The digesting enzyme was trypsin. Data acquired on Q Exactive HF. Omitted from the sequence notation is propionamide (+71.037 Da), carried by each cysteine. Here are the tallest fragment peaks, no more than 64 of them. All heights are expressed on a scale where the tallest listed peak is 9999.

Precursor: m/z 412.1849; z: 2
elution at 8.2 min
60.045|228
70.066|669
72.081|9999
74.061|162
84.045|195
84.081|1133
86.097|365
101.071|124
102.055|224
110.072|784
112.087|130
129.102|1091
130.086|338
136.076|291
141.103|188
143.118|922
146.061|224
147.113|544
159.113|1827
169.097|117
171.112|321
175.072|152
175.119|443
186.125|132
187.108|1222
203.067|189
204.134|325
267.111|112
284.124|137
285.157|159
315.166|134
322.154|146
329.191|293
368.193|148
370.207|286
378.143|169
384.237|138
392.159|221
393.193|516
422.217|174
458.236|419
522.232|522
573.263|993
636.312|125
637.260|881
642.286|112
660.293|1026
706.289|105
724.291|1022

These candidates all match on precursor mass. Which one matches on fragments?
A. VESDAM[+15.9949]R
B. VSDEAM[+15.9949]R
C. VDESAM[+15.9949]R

Option: B; peptide: VSDEAM[+15.9949]R. Match counts for b and y ions: 4 for A, 7 for B and 4 for C.

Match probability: 99%
Annotated peaks: {"175.119": "y1+", "322.154": "y2+", "393.193": "y3+", "522.232": "y4+", "637.260": "y5+", "724.291": "y6+", "187.108": "b2+", "329.191": "y3-CH4SO+", "458.236": "y4-CH4SO+", "573.263": "y5-CH4SO+", "660.293": "y6-CH4SO+", "706.289": "y6-H2O+", "169.097": "b2-H2O+", "284.124": "b3-H2O+", "159.113": "a2+", "175.072": "internal SD-CO", "203.067": "internal SD", "60.045": "imm. S", "72.081": "imm. V", "84.045": "imm. E-H2O", "102.055": "imm. E", "112.087": "imm. R-NH3"}